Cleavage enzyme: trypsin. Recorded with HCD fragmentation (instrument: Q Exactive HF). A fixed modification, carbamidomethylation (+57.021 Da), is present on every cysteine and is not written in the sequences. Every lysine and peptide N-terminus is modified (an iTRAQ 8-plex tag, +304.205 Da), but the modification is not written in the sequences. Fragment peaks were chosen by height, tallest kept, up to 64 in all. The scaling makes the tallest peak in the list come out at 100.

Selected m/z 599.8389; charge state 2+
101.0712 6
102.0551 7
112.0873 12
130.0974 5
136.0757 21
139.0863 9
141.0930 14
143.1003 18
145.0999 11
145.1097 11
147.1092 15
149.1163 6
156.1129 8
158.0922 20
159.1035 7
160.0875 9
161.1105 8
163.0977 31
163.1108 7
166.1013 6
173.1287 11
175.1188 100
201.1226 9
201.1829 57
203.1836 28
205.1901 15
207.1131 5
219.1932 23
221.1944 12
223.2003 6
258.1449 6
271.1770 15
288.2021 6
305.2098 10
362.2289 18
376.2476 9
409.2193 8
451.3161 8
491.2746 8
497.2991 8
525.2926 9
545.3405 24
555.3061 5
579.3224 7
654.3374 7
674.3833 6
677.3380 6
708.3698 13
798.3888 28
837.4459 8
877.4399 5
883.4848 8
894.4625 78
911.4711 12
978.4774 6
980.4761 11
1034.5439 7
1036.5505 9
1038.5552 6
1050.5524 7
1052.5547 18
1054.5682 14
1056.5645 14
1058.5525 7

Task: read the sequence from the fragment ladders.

The precursor m/z of 599.8389 at charge 2+ translates to a neutral mass of 1197.663 Da.

y ladder, read from the C-terminal end, beginning with water plus a proton (19.018):
y1 175.1188: +156.1010 = R
y2 288.2021: +113.0833 = L/I
y ion 545.3405: +257.1384 = a mass that would fit R + T
y ion 674.3833: +129.0428 = E
y ion 837.4459: +163.0626 = Y
Remaining mass between the last y ion and MH+: 361.22 = G with the terminal +304.21

From a start of one proton (1.007), the b ions read from the N-terminal end:
b1 362.2289: +361.2216 = G with the terminal +304.21
b2 525.2926: +163.0637 = Y
b3 654.3374: +129.0448 = E
b5 798.3888: +144.0514 = a mass that would fit G + S
b6 911.4711: +113.0823 = L/I
Gap from the last b ion to MH+ - H2O: 269.19 = a mass that would fit L/I + R

Reading, N- to C-terminus: GYE(144.0514 Da)LLR (unresolved stretches are given as masses). I and L are not distinguished.

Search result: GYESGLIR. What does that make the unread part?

144.0514: SG, 144.053 by calculation
Peptide mass: 1197.666 Da (calculated).

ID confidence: very high
Assignments: imm(E) = 102.0551, imm(R-NH3) = 112.0873, imm(Y) = 136.0757, y1-NH3 = 158.0922, y1 = 175.1188, internal-SGL = 258.1449, y2-NH3 = 271.1770, y2 = 288.2021, intact tag = 305.2098, b1 = 362.2289, a2 = 497.2991, b2 = 525.2926, y5 = 545.3405, b3 = 654.3374, y6 = 674.3833, b5 = 798.3888, y7 = 837.4459, a6 = 883.4848, b6 = 911.4711